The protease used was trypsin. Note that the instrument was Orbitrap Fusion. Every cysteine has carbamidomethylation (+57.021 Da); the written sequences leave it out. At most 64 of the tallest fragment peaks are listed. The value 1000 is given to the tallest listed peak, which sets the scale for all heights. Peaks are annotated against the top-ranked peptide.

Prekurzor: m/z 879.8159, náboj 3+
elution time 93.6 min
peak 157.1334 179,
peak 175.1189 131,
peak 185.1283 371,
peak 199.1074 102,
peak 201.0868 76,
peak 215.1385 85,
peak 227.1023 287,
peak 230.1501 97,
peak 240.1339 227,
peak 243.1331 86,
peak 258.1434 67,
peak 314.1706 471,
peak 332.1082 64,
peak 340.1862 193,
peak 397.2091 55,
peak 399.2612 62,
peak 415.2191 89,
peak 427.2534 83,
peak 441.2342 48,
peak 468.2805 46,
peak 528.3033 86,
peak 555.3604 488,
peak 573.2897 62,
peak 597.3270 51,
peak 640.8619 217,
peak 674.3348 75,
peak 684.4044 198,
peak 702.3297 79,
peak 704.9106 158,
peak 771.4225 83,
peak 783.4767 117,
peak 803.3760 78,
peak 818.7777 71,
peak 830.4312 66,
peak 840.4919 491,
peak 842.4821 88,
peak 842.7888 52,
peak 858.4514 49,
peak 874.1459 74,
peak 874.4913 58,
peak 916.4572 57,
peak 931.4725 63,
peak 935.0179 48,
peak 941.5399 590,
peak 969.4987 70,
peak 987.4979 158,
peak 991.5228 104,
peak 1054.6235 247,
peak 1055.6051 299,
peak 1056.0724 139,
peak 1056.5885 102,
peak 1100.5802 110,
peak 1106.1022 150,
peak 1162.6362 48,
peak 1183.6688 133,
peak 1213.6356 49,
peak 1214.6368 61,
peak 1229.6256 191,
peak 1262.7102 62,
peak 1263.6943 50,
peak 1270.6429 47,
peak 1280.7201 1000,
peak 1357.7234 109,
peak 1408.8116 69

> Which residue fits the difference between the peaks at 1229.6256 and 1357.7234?
A gap of 128.0978 fits lysine (K), residue mass 128.0950.

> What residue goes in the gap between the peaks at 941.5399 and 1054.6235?
Between the peaks lies a gap of 113.0836, matching leucine or isoleucine (L/I), for which the residue mass is 113.0841.

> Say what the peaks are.
mz,ion
175.1189,y1
555.3604,y5
684.4044,y6
783.4767,y7
840.4919,y8
941.5399,y9
1054.6235,y10
1183.6688,y11
1280.7201,y12
640.8619,y12^2
1408.8116,y13
704.9106,y13^2
991.5228,y18^2
1106.1022,y20^2
1162.6362,y21^2
185.1283,b2
314.1706,b3
427.2534,b4
528.3033,b5
771.4225,b7
858.4514,b8
987.4979,b9
1100.5802,b10
1229.6256,b11
1357.7234,b12
1262.7102,y12-H2O
1263.6943,y12-NH3
157.1334,a2
399.2612,a4
874.1459,precursor-NH3^3
199.1074,int(PE-CO)
201.0868,int(AE)
215.1385,int(LT)
227.1023,int(PE)
230.1501,int(TK)
240.1339,int(EK-H2O)
243.1331,int(EL)
258.1434,int(EK)
332.1082,int(DSE)
340.1862,int(PEL)
397.2091,int(VEPA)
415.2191,int(AELT)
441.2342,int(PELT)
468.2805,int(IEKP)
597.3270,int(PELTGV)

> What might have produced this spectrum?
#1 LAELTKDSEIEKPELTGVEPAVLR, probability 99%

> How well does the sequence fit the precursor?
A theoretical m/z of 879.8164 puts the error at -0.5 ppm.

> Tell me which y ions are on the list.
y1, y5, y6, y7, y8, y9, y10, y11, y12, y13, y18, y20 and y21.

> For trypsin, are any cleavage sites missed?
1: after K6.